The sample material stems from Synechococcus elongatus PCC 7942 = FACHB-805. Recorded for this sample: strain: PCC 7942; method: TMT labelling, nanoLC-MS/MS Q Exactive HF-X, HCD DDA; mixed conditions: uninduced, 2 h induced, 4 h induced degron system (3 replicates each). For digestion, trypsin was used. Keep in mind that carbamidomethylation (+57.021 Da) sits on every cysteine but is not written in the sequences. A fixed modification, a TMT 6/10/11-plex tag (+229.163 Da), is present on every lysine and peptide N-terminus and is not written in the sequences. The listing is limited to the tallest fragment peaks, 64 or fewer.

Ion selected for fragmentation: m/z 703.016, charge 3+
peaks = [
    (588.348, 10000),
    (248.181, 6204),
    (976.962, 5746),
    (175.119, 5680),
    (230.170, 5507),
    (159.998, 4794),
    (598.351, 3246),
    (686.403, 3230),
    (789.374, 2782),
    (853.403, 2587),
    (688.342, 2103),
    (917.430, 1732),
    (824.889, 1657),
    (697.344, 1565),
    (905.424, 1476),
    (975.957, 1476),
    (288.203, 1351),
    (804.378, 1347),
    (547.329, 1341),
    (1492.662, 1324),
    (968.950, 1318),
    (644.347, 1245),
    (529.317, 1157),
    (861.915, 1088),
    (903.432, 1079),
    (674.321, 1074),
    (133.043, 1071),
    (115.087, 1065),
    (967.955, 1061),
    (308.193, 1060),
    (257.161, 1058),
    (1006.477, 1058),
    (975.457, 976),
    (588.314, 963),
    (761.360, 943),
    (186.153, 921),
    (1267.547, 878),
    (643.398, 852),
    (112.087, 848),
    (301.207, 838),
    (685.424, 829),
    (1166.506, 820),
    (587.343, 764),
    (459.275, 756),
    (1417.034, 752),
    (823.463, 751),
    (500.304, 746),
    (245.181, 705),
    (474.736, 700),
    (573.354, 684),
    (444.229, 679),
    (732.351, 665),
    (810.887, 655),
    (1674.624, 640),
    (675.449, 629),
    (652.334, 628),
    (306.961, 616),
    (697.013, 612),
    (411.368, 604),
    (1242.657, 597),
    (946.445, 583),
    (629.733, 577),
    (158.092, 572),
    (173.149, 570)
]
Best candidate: AGTRPQTCTTCGGAGQVR
ID confidence: confident
Other candidates: -
Monoisotopic mass: 2106.0261 Da
Measured neutral mass: 2106.026 Da
Stretches of unproven order: G2-T3, P5-Q6
Labelled peaks: 112.087 [Imm-R-NH3], 133.043 [Imm-C(cam)], 158.092 [y1-NH3], 175.119 [y1], 230.170 [tag ion], 257.161 [y2-NH3], 301.207 [b1], 308.193 [b4^2+], 459.275 [b3], 598.351 [b4-NH3], 644.347 [y7], 652.334 [b10^2+], 697.013 [precursor-H2O^3+], 697.344 [precursor-NH3^3+], 732.351 [b11^2+], 789.374 [b13^2+], 804.378 [y8], 823.463 [b6-NH3], 824.889 [b14^2+], 853.403 [b15^2+], 905.424 [y9], 917.430 [b16^2+], 1006.477 [y10], 1166.506 [y11], 1267.547 [y12], 1492.662 [y14]